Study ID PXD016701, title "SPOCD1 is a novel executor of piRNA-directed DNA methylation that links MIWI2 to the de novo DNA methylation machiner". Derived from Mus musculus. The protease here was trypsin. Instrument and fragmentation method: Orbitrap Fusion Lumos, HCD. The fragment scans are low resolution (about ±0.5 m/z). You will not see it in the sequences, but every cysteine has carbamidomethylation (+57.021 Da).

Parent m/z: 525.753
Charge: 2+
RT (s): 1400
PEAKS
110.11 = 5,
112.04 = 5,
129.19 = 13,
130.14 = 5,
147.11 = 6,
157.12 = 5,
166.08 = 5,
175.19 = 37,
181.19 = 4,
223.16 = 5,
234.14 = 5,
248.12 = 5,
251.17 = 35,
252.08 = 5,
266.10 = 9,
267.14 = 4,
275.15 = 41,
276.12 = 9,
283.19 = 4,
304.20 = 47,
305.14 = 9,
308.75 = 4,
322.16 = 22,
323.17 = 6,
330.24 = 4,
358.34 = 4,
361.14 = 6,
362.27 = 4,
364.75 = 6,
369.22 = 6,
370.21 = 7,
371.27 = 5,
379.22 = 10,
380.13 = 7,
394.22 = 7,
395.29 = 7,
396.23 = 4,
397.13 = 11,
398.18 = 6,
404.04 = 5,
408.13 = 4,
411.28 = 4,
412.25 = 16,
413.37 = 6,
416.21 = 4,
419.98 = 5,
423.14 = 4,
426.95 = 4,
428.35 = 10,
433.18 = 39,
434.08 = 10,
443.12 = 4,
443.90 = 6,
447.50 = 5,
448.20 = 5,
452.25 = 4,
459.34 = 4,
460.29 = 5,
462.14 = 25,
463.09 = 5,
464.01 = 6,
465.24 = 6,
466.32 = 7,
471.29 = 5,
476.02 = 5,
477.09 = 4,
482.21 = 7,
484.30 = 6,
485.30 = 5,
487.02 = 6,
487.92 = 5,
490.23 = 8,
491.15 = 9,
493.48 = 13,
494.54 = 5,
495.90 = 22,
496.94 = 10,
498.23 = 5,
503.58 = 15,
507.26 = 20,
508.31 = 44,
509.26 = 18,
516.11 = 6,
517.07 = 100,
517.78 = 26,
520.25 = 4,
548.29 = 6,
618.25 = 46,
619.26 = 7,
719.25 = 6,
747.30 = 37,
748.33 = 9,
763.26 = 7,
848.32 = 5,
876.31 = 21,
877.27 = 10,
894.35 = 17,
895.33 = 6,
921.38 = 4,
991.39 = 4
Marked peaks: 175.19 y1 | 304.20 y2 | 433.18 y3 | 548.29 y4 | 763.26 y6 | 894.35 y7 | 618.25 b5 | 747.30 b6 | 876.31 b7 | 157.12 y1-H2O | 129.19 a1 | 517.07 parent-H2O²⁺ | 434.08 y3 iso1 | 619.26 b5 iso1 | 748.33 b6 iso1 | 877.27 b7 iso1 | 895.33 y7 iso1
Possible identities: {"RMSKDEER": 0.99}
Modified residues: none; Molecular formula: C40H71N15O16S; Calculated monoisotopic mass: 1049.4924 Da; Matched intensity: 37%; Bonds covered: 6 of 7; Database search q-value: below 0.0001; Precursor neutral mass: 1049.491 Da; Residues the ladder does not order: S3-K4